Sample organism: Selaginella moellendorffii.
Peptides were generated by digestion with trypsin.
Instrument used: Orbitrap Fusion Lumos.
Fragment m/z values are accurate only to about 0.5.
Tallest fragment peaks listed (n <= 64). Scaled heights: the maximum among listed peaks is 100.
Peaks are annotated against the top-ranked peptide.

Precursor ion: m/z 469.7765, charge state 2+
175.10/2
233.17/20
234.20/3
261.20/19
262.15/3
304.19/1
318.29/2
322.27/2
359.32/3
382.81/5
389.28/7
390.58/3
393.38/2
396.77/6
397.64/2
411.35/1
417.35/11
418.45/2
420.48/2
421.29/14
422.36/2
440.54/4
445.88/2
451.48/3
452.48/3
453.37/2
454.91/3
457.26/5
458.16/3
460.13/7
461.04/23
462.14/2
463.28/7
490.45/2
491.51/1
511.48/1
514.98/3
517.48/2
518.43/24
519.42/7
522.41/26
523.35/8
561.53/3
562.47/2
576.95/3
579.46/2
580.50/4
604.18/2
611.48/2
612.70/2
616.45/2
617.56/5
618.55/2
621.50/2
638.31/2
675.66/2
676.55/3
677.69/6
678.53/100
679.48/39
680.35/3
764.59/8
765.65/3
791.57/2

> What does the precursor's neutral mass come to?
937.538 Da, the result of (m/z minus 1.00728) times 2.

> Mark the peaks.
233.17 a2
261.20 b2
359.32 y3
417.35 b4
418.45 b4 M+1
461.04 parent-H2O++
522.41 y4
523.35 y4 M+1
580.50 b5
678.53 y6
679.48 y6 M+1
764.59 b7
765.65 b7 M+1

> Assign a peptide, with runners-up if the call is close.
FIGVYLAR
Confidence: 99%